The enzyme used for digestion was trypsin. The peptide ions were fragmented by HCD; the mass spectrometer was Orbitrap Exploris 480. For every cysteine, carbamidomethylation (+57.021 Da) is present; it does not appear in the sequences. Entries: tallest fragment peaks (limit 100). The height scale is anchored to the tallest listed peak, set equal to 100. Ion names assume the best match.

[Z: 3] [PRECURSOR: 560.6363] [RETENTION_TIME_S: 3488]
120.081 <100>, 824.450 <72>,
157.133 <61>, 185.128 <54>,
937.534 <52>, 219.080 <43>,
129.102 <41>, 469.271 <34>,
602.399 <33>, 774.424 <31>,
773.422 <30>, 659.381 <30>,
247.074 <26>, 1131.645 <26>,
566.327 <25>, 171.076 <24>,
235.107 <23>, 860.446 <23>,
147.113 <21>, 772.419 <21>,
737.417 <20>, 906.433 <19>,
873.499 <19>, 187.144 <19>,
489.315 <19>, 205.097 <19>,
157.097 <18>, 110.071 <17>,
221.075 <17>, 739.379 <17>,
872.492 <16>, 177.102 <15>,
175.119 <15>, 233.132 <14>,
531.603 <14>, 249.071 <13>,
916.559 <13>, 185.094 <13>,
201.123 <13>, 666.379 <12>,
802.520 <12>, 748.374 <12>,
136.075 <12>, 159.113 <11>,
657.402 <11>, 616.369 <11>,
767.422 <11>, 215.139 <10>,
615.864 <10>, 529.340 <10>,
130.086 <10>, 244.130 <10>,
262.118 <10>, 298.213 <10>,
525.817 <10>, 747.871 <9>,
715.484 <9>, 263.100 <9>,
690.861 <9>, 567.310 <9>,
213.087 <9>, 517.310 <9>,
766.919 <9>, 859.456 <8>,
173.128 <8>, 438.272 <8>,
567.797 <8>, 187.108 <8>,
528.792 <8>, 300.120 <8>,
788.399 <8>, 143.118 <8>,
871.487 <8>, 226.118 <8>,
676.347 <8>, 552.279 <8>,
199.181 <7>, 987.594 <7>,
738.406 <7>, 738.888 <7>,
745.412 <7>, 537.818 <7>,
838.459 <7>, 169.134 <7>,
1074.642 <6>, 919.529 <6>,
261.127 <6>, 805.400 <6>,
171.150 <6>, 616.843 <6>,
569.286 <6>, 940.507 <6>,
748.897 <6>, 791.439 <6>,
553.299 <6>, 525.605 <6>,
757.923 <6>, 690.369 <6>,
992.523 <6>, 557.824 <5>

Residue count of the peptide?
17 amino acid residues.

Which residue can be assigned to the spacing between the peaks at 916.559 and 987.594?
The distance between the peaks is 71.035, which fits the residue mass of alanine (A), 71.037.

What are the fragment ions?
F immonium = 120.08, y1 = 175.12, a2 = 177.10, b2 = 205.10, internal SVG-H2O = 226.12, internal SVG = 244.13, b3 = 262.12, y4 = 489.32, y10++ = 537.82, y11++ = 566.33, y5 = 602.40, y12++ = 615.86, y12++ 13C = 616.37, y13++ = 659.38, y6 = 715.48, y15++ = 738.41, y16-H2O++ = 757.92, y16++ = 766.92, y16++ 13C = 767.42, y7 = 802.52, y8 = 916.56, y9 = 987.59, y11 = 1131.65

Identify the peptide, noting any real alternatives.
FGGTSVGSANSILSVKR
Reliability: fairly high, 90%
Another precursor seems to contribute: ALLSALDKYK, 2+, precursor 561.33. Ions: y1 = 147.11, b2 = 185.13, b3 = 298.21, y3 = 438.27, y4 = 553.30, y5 = 666.38, y6 = 737.42, y7 = 824.45, y8 = 937.53